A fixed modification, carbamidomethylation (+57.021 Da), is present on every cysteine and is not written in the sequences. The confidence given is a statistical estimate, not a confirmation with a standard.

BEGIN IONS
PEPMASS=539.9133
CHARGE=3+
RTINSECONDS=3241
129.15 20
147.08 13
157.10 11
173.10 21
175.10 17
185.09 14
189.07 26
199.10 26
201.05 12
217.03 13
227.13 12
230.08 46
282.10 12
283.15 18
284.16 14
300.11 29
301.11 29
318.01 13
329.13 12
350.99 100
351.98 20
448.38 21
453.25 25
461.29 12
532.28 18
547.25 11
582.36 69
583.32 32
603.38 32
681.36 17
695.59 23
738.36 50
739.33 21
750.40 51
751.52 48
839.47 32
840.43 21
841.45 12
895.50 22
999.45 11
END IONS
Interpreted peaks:
mz,ion
157.10,y1-18
175.10,y1
189.07,a2
199.10,b2-18
217.03,b2
227.13,y3^2
300.11,b3-18
318.01,b3
453.25,y3
582.36,y4
681.36,y5
738.36,y6
739.33,y6 iso1
839.47,y7
840.43,y7 iso1
999.45,y8
Shortlist:
  DTTVTTCTGVEMFR 99%
Modifications: only the fixed ones
Calculated mass: 1616.7174 Da
Cleavages seen: 9 of 13
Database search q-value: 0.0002
Precursor neutral mass: 1616.718 Da

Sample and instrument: Peptides were produced with trypsin as the protease. Measured on Orbitrap Fusion (HCD). The fragment scans are low resolution (about ±0.5 m/z).